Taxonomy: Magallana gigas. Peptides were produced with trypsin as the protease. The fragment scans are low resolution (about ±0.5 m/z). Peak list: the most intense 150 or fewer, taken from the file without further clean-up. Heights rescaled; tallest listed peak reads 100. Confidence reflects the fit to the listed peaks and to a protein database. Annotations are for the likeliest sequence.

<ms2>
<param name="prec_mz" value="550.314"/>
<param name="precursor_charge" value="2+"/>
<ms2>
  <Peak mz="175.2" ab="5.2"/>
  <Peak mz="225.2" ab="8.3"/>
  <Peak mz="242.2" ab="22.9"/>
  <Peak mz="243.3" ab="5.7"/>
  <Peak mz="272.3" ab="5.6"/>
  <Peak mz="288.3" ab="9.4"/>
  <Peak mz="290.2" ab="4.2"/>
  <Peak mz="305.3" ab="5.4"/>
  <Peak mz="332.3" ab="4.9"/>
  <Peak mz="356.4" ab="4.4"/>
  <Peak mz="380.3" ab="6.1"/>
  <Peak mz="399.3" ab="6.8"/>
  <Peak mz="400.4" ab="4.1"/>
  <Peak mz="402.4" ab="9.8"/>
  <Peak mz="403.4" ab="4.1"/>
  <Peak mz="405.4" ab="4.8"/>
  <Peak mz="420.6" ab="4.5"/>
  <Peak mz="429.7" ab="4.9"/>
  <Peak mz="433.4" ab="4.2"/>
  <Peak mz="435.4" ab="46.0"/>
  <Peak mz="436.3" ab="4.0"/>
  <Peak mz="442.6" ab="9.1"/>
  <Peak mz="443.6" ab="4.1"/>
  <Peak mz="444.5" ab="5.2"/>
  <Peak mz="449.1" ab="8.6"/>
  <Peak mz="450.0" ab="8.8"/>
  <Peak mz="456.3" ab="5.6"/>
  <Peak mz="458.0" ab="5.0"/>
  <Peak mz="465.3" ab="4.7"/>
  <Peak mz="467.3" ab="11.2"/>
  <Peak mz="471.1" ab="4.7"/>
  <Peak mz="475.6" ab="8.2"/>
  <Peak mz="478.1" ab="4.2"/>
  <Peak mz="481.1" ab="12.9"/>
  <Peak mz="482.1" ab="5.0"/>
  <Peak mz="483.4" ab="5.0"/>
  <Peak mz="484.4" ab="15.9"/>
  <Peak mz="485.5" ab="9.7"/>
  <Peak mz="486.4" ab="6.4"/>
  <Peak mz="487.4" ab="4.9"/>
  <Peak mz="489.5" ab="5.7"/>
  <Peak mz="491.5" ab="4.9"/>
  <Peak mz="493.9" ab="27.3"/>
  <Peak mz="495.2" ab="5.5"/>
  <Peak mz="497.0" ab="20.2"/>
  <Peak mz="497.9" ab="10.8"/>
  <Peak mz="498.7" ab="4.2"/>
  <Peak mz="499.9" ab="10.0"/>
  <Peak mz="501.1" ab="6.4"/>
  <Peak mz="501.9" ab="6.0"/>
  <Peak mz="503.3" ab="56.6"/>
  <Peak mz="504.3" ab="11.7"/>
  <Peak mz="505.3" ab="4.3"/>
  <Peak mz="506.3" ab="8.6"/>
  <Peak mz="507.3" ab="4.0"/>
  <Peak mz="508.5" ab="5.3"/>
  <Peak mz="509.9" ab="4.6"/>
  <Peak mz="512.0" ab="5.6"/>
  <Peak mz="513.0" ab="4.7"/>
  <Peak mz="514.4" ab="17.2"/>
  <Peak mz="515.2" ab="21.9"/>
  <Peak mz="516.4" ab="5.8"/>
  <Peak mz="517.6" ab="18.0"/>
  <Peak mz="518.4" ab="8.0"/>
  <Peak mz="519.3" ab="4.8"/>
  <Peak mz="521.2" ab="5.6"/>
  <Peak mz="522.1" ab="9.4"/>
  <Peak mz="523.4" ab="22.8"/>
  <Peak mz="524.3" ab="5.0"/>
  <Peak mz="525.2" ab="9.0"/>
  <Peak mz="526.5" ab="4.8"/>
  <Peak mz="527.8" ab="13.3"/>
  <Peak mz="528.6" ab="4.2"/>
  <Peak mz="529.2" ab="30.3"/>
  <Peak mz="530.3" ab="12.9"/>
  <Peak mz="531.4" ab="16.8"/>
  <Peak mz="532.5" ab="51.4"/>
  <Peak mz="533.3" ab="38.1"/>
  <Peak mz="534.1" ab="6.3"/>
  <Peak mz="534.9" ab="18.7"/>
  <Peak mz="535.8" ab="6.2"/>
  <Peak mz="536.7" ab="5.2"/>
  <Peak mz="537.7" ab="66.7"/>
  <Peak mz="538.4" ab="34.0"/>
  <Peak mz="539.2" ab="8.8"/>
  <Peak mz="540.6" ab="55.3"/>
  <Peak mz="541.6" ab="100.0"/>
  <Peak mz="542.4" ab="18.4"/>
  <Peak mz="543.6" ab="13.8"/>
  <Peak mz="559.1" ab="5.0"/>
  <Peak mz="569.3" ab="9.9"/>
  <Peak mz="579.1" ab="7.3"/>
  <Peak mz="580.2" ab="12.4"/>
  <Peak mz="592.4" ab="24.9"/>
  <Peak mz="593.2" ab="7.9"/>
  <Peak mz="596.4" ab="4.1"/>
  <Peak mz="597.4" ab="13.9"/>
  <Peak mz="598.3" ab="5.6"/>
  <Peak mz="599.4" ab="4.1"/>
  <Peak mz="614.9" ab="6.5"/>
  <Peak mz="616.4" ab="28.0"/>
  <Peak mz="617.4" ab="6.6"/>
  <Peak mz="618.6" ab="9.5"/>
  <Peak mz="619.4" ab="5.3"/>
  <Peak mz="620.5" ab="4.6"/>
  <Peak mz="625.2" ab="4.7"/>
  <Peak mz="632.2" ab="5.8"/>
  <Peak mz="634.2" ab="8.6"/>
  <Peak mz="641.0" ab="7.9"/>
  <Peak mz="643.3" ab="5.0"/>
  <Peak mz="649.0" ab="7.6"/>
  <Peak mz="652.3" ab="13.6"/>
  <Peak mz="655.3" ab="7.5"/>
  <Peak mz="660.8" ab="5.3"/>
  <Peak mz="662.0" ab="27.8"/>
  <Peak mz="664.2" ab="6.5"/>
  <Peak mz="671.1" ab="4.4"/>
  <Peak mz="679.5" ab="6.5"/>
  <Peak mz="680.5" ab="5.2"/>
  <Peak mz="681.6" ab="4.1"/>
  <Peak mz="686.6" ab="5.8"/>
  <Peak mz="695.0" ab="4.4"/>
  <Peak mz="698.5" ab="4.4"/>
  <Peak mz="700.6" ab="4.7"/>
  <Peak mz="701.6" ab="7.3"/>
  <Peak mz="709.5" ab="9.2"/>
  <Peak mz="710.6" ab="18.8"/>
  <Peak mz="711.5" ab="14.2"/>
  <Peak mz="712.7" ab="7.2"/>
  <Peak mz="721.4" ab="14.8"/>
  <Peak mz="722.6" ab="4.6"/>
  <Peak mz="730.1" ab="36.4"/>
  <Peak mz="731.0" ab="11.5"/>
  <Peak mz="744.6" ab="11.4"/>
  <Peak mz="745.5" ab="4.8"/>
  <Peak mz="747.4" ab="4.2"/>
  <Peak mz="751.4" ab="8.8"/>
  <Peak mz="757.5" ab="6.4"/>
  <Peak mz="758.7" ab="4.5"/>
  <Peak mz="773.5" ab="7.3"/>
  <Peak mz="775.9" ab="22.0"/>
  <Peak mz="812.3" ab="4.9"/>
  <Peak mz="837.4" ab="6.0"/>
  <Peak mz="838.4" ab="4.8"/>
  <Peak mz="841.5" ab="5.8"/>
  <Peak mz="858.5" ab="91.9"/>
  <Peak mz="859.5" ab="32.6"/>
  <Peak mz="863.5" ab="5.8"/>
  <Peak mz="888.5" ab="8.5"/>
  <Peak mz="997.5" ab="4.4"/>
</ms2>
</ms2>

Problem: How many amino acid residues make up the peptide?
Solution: Residue count: 9.

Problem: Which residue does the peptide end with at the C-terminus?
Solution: It is arginine (R).

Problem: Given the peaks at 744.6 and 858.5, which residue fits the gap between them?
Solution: Subtraction gives 113.9, which matches the residue mass of asparagine (N) (114.0).

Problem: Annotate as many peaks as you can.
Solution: 541.6 -> parent-H2O^2+ | 858.5 -> y7 | 503.3 -> y4 | 859.5 -> y7 isotope | 616.4 -> y5 | 493.9 -> y8^2+ | 242.2 -> b2 | 484.4 -> b4 | 597.4 -> b5 | 504.3 -> y4 isotope | 744.6 -> y6 | 467.3 -> b4-NH3 | 402.4 -> y3 | 288.3 -> y2 | 225.2 -> b2-NH3 | 617.4 -> y5 isotope | 175.2 -> y1 | 745.5 -> y6 isotope | 698.5 -> b6

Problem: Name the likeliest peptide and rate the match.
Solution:
1. IQNQITNLR: confident

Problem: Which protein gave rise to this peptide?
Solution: Active breakpoint cluster region-related protein (A0A8W8K3P3), residues 596 to 604 (shared; other genes: 1).

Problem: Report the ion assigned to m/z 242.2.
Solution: The m/z 242.2 peak is b2, meaning the first 2 residues (IQ), charge 1+.

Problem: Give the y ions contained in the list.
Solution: y1, y2, y3, y4, y5, y6, y7 and y8.

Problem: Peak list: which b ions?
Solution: b2, b4, b5 and b6.